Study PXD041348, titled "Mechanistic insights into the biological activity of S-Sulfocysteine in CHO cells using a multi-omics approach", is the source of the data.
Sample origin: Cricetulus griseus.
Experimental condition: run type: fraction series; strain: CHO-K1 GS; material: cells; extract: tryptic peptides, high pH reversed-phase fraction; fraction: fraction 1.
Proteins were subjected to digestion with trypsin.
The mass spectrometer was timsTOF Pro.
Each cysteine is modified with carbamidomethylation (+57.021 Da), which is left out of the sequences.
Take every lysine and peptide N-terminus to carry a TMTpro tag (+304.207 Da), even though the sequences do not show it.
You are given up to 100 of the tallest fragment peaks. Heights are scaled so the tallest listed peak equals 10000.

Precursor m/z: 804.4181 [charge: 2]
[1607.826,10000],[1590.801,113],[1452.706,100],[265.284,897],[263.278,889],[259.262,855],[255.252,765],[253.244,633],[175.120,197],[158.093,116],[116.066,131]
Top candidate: SQEAQSLQEQR
P(correct): 0.60
Neutral mass: 1606.822 Da
Interpreted peaks:
- 175.12: y1
- 158.09: y1-NH3
- 1607.83: precursor